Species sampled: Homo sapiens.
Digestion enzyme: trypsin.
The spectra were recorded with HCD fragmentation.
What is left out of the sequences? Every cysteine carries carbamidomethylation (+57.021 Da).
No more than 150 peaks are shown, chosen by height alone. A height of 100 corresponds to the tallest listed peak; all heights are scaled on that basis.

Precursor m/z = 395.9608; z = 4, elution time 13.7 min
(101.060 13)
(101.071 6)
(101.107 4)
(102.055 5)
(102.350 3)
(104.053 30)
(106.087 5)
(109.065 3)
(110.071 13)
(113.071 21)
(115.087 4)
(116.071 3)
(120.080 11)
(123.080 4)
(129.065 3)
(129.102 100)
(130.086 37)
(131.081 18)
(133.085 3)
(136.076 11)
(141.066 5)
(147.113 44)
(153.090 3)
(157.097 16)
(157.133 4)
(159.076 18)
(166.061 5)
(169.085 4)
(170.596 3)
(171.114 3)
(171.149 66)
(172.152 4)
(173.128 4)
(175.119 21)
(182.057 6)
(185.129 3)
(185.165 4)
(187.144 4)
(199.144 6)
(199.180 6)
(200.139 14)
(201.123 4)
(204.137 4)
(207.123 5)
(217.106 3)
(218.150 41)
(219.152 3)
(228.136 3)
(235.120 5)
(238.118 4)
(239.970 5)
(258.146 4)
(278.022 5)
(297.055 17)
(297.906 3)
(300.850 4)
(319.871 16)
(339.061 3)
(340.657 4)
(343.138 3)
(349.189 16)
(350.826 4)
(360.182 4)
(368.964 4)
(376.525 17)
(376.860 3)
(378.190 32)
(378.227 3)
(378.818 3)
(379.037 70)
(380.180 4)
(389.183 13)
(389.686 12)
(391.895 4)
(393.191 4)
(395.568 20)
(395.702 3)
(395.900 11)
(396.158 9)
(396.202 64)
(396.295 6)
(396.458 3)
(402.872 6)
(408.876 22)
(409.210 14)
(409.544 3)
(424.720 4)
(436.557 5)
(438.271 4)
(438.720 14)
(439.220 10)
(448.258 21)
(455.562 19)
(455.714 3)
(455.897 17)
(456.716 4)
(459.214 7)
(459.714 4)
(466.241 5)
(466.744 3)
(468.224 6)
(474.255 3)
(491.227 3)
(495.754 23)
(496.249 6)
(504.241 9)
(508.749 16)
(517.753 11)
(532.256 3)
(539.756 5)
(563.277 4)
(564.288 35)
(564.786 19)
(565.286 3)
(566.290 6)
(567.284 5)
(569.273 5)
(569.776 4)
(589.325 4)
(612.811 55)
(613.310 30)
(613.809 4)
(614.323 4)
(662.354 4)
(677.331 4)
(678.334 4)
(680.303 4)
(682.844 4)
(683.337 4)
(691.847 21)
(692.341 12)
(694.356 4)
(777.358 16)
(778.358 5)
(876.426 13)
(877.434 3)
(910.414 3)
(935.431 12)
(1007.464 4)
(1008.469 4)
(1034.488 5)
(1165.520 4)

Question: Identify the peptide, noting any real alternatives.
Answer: VVGTPHGRDVN(deam)VMAK
How sure: almost certain, 99%

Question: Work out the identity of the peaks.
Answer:
* 147.113 = y1
* 218.150 = y2
* 349.189 = y3
* 448.258 = y4
* 662.354 = y6
* 495.754 = y9++
* 564.288 = y10++
* 376.525 = y10+++
* 612.811 = y11++
* 408.876 = y11+++
* 691.847 = y13++
* 199.144 = b2
* 567.284 = b11++
* 129.102 = y1-H2O
* 130.086 = y1-NH3
* 200.139 = y2-H2O
* 201.123 = y2-NH3
* 682.844 = y13-H2O++
* 683.337 = y13-NH3++
* 171.149 = a2
* 258.146 = internal VGT
* 393.191 = internal GTPH
* 101.107 = imm K
* 104.053 = imm M
* 110.071 = imm H
* 172.152 = a2 iso1
* 219.152 = y2 iso1
* 376.860 = y10+++ iso1
* 409.210 = y11+++ iso1
* 409.544 = y11+++ iso2
* 564.786 = y10++ iso1
* 565.286 = y10++ iso2
* 613.310 = y11++ iso1
* 613.809 = y11++ iso2

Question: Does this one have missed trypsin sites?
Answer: Cleavage was missed after R8, for a total of 1.

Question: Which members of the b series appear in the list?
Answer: b2 and b11.